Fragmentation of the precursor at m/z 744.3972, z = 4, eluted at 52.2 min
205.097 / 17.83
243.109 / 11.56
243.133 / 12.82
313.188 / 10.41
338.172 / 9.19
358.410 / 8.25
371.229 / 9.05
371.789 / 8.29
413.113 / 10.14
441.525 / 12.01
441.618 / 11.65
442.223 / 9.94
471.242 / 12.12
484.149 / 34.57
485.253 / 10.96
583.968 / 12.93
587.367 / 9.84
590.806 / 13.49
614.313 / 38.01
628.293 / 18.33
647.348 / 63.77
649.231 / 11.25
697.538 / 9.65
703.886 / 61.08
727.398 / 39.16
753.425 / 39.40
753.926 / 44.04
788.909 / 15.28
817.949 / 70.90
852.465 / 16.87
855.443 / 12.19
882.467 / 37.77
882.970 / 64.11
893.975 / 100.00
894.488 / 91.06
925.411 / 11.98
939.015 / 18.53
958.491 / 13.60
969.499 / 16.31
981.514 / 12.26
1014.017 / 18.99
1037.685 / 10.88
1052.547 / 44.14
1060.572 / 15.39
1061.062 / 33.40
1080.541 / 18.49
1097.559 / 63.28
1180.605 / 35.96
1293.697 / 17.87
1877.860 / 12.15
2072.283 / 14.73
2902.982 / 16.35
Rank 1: KLEDQLQGGQLEEVILQAEHELNLAR as its M+1 isotope, strong, 90%
Formula: C128H213N37O44
Backbone bonds with an ion: 14 of 25
Protein's organism: Homo sapiens
Neutral mass: 2973.560 Da (M+1 peak)
Residues whose order the peaks leave open: K1-E3, D4-Q5, Q7-G9, H20-R26
Annotation:
* 817.949 = y14(2+)
* 882.970 = y15(2+) iso1
* 647.348 = y11(2+)
* 1097.559 = b10
* 703.886 = y12(2+)
* 1052.547 = y9
* 753.926 = y13(2+) iso1
* 753.425 = y13(2+)
* 727.398 = b6
* 614.313 = b5
* 882.467 = y15(2+)
* 1180.605 = y10
* 939.015 = y16(2+)
* 1293.697 = y11
* 852.465 = y7
* 969.499 = b9
* 590.806 = y10(2+)
* 243.133 = LE internal
* 981.514 = y8
* 471.242 = LEEV internal
* 243.109 = QGG internal
* 485.253 = b9(2+)
* 313.188 = LQA internal
* 371.229 = b3

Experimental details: Derived from Homo sapiens. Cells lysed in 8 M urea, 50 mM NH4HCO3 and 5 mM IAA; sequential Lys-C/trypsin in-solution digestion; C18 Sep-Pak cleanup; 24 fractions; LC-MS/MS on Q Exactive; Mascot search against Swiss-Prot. Recorded for this sample: run type: fraction series; strain: MHCC97H; material: cells; health: hepatocellular carcinoma; method: Q Exactive, data-dependent LC-MS/MS; fraction: fraction 7. The fragments were produced by HCD.